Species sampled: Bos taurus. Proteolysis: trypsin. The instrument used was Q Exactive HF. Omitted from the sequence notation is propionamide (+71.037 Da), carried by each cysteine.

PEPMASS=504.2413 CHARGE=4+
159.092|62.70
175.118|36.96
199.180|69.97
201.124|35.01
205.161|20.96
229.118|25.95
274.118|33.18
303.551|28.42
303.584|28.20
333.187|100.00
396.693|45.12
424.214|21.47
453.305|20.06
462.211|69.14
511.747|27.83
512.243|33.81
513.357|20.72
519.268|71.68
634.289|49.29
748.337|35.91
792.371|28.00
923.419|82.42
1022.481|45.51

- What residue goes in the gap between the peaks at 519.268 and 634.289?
  Delta = 115.021; match: aspartate (D) (residue mass 115.027).

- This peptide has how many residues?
  A total of 17 residues.

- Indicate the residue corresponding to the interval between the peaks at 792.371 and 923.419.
  The gap amounts to 131.048; the matching residue is methionine (M) at residue mass 131.040.

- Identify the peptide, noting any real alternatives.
  AHEHIFGMVLMNDWSAR [0.99]

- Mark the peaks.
  159.092 is imm(W) | 175.118 is y1 | 274.118 is int WS | 333.187 is y3 | 396.693 is b7 2+ | 462.211 is b8 2+ | 511.747 is b9 2+ | 519.268 is y4 | 634.289 is y5 | 748.337 is y6 | 792.371 is b7 | 923.419 is b8 | 1022.481 is b9

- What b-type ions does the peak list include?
  b7, b8 and b9.

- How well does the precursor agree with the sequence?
  The theoretical m/z is 504.2410, which gives an error of +0.6 ppm.

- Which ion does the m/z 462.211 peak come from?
  At m/z 462.211 the ion is b8 2+, which denotes the first 8 residues (AHEHIFGM), charge 2+.